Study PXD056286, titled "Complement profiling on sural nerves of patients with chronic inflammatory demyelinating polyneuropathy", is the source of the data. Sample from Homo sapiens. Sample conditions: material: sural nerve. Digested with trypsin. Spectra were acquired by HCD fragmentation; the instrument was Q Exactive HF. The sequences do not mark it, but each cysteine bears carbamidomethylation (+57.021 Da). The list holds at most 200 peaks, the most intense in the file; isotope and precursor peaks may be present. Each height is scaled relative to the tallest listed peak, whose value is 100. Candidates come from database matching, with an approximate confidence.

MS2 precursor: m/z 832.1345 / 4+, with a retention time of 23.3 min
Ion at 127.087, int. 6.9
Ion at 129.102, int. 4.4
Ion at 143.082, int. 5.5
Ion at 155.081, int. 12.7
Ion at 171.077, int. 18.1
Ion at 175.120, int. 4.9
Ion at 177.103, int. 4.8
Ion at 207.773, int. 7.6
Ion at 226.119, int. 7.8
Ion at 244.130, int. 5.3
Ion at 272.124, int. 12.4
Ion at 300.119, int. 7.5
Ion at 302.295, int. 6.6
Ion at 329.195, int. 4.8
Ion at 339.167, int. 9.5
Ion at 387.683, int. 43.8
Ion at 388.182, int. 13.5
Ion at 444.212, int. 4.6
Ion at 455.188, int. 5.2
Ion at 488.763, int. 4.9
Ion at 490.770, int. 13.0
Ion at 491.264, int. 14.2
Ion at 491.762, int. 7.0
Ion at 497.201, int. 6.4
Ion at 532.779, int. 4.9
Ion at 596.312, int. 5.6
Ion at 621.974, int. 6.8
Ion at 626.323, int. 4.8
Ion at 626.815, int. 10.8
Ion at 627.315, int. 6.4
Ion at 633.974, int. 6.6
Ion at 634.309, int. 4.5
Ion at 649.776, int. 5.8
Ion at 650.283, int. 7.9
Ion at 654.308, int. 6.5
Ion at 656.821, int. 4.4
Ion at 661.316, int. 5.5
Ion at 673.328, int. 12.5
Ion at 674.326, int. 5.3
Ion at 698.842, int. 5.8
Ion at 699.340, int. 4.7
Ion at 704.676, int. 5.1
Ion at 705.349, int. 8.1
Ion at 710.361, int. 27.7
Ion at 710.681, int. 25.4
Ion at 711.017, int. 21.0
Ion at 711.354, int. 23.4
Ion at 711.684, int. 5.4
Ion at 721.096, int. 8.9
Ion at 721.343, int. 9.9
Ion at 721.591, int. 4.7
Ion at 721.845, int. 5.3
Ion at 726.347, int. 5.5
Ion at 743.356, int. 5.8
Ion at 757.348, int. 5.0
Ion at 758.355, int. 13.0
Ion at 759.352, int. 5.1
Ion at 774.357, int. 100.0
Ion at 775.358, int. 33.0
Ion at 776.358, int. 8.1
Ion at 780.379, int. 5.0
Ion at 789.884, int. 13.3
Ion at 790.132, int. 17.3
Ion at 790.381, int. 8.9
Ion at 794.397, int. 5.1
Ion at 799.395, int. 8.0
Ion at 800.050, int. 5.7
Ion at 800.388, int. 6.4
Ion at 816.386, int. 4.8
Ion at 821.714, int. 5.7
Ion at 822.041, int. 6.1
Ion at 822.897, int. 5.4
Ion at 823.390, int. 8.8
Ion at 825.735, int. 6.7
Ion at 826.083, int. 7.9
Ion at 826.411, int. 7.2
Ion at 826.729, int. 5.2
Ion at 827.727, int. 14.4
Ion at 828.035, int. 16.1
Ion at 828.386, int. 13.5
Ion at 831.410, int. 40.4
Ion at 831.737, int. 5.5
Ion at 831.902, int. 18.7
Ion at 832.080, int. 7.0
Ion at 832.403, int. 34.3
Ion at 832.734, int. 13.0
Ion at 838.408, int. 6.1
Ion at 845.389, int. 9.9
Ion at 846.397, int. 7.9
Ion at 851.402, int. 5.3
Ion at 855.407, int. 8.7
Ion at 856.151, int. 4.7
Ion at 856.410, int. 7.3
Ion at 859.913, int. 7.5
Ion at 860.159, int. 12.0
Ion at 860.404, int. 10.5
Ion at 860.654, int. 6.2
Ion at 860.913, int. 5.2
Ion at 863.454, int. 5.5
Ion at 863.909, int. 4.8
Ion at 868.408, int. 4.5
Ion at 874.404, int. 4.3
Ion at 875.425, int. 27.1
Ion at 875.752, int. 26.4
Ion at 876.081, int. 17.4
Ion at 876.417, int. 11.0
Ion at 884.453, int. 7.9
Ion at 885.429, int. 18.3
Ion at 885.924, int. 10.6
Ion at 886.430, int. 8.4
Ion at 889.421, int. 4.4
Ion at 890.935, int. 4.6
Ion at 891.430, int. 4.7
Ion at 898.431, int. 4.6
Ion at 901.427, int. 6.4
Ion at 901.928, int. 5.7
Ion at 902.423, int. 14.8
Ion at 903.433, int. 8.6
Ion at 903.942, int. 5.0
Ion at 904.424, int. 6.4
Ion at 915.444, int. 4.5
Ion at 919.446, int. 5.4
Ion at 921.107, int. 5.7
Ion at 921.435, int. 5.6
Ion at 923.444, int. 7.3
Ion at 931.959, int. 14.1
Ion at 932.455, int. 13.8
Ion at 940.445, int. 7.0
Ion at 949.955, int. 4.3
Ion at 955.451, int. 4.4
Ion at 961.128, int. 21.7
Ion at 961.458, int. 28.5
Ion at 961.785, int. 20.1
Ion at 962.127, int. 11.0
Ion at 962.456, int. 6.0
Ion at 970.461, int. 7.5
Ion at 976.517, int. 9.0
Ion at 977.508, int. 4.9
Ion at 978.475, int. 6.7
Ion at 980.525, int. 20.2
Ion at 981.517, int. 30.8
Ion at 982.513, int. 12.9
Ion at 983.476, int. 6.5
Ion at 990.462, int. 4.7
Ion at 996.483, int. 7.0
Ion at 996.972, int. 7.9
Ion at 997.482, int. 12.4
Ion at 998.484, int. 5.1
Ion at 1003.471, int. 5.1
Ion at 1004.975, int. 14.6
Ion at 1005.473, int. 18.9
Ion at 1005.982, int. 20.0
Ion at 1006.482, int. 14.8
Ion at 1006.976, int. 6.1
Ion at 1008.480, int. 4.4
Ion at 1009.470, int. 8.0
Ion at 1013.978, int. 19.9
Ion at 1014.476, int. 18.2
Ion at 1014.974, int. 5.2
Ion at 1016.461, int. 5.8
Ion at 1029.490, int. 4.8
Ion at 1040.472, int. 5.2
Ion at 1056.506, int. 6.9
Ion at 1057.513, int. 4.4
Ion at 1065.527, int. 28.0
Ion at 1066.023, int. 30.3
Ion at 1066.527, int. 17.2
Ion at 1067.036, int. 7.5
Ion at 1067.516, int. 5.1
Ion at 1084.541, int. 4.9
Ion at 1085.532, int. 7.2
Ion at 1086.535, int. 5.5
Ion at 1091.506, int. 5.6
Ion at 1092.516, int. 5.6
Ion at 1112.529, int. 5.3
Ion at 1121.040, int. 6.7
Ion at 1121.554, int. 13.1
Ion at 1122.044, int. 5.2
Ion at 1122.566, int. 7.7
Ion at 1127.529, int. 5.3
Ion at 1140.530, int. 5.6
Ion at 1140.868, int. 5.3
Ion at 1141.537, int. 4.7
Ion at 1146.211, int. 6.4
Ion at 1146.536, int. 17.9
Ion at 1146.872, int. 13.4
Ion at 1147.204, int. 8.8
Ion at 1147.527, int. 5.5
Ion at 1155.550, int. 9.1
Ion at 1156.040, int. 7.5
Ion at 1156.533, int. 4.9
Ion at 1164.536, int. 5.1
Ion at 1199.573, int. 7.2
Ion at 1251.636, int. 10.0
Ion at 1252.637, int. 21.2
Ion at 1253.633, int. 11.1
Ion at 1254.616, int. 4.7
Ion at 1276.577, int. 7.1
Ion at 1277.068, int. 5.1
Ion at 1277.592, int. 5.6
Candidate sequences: {"GFSGLDGAKGDAGPAGPKGEP[+15.9949]GSPGENGAP[+15.9949]GQM[+15.9949]GPR": "30%", "GFSGLDGAKGDAGPAGPKGEP[+15.9949]GSPGENGAP[+15.9949]GQMGP[+15.9949]R": "10%"}
Measured neutral mass: 3324.509 Da
Fragment annotation (first sequence): 175.12: y1, 177.10: a2, 226.12: internal-AGP, 300.12: internal-GEP[+15.9949], 329.20: y3, 387.68: y7++, 388.18: y7++ 13C, 455.19: internal-PGENG, 650.28: y13++, 661.32: y6, 710.36: y7-CH4SO, 759.35: y33++++, 774.36: y7, 775.36: y7 13C, 776.36: y7 13C2, 816.39: b9-NH3, 827.73: b28+++, 845.39: y8, 846.40: y8 13C, 851.40: b29+++, 874.40: y28+++, 885.43: b20++, 885.92: b20++ 13C, 886.43: b20++ 13C2, 902.42: y9, 903.43: y9 13C, 955.45: y31+++, 970.46: b22++, 1004.98: b23-H2O++, 1005.47: b23-H2O++ 13C, 1005.98: b23-H2O++ 13C2, 1006.48: b23-H2O++ 13C3, 1013.98: b23++, 1014.48: b23++ 13C, 1014.97: b23++ 13C2, 1016.46: y10, 1146.54: b26-H2O++, 1155.55: b26++, 1276.58: b29++, 1277.07: b29++ 13C